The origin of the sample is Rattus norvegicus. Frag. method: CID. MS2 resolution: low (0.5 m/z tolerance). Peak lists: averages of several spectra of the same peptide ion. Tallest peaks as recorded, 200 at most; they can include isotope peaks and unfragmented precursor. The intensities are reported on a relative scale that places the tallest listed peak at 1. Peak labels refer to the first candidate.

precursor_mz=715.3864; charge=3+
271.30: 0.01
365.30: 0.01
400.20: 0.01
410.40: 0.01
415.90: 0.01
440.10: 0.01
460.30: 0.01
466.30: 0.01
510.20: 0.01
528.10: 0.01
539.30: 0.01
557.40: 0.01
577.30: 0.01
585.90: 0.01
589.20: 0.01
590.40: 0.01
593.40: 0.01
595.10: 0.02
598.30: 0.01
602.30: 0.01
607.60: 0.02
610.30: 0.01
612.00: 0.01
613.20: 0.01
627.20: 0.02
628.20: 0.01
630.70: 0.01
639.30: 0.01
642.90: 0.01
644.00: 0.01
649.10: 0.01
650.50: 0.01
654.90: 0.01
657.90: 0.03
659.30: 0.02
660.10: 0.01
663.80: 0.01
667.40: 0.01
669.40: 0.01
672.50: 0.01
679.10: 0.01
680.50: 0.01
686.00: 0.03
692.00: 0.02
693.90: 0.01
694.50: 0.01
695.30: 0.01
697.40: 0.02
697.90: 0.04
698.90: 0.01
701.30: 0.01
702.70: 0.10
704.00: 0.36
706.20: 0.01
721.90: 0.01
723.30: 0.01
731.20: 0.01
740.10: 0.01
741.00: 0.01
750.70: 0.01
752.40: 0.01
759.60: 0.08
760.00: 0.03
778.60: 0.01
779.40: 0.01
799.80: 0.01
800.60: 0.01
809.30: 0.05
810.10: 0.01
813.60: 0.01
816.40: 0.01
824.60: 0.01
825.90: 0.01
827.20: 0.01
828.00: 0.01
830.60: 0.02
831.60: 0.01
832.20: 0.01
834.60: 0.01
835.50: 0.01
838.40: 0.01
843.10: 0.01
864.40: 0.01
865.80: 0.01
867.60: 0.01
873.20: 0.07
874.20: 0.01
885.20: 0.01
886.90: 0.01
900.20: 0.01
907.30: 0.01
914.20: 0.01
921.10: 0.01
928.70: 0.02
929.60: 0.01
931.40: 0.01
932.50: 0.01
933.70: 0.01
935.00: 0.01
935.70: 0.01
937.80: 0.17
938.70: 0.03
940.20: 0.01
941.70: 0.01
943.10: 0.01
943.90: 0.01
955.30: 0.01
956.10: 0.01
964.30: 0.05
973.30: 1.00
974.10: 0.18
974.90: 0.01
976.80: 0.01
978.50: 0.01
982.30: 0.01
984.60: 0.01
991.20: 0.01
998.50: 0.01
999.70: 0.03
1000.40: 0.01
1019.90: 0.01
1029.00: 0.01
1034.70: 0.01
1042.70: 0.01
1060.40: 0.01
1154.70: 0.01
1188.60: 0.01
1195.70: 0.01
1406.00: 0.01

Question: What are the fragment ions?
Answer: y12++ = 702.70 | y13++ +L = 759.60 | y15++ +QV = 873.20 | y16++ +E = 937.80 | y17++ +A = 973.30 | y18+++ +Q = 692.00 | b12++ = 657.90 | b18++ = 999.70

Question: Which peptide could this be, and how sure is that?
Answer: AQAEQVLSEKETQIESLIK
Probability: 99%
Lower-ranked matches: none found

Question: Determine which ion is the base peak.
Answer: The peak at m/z 973.30 belongs to y17++, i.e. the last 17 residues (AEQVLSEKETQIESLIK), charge 2+.